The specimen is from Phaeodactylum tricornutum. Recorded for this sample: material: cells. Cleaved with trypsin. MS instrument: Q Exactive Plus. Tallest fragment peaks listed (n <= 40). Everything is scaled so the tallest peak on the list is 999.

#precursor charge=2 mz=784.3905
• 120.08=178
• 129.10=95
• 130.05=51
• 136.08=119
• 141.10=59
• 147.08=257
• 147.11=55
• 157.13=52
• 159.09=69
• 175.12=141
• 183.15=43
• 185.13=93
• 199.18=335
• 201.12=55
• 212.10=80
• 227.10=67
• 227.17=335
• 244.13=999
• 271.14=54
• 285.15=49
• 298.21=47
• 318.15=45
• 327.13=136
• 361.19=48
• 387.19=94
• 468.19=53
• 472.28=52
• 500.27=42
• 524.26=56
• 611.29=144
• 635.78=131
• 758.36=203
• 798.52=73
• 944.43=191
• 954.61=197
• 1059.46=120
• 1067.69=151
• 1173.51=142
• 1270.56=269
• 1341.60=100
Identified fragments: 227.17 is b2, 199.18 is a2, 1270.56 is y9, 758.36 is y5, 944.43 is y6, 120.08 is F immonium, 611.29 is y4, 1173.51 is y8, 175.12 is y1, 327.13 is internal PND, 635.78 is y9(2+), 1059.46 is y7, 136.08 is Y immonium, 1341.60 is y10, 212.10 is internal PN, 159.09 is W immonium, 524.26 is y3, 361.19 is y2, 298.21 is b3
Matches:
  LLAPNDWFSYWR: near certain
Modifications: none; Molecular formula: C77H102N18O18; Theoretical neutral mass: 1566.7619 Da; Mass error: +2.9 ppm; Matched intensity: 52%; Bonds covered: 10 of 11; Protein's organism: Phaeodactylum tricornutum; Precursor neutral mass: 1566.766 Da; Residues whose order the peaks leave open: none
Apparently also in the isolation window: LASDILGVNLILVAR (2+, m/z 783.98): 185.13 is b2, 387.19 is b4, 500.27 is b5, 798.52 is y7, 954.61 is y9, 1067.69 is y10